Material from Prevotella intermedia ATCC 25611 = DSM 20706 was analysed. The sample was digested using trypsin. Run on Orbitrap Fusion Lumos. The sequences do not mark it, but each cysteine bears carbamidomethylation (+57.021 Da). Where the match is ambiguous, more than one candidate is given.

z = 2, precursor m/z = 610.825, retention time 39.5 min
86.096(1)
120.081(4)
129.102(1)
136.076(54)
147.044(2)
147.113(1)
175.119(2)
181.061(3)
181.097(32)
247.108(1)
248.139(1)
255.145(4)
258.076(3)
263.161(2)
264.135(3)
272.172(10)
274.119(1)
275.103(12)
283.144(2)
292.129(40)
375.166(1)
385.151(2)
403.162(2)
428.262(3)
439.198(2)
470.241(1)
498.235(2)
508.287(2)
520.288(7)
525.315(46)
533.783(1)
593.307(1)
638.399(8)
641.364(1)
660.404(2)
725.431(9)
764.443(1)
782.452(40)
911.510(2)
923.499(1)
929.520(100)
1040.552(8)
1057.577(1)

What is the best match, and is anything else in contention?
YQFGSLPGVPR (99%)

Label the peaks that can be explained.
175.119 y1, 272.172 y2, 428.262 y4, 525.315 y5, 263.161 y5^2+, 638.399 y6, 725.431 y7, 782.452 y8, 929.520 y9, 1057.577 y10, 292.129 b2, 439.198 b3, 255.145 y2-NH3, 508.287 y5-NH3, 764.443 y8-H2O, 911.510 y9-H2O, 1040.552 y10-NH3, 520.288 y10-H2O^2+, 274.119 b2-H2O, 275.103 b2-NH3, 264.135 a2, 86.096 imm L/I, 120.081 imm F, 136.076 imm Y

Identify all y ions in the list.
y1, y2, y4, y5, y6, y7, y8, y9 and y10.

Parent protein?
SbsA Ig-like domain-containing protein (D2S45_05370, A0A3R7XXZ4), residues 459 to 469 (not unique: other genes encoding it, 2).

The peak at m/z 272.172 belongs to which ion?
m/z 272.172: y2, the last 2 residues (PR), charge 1+.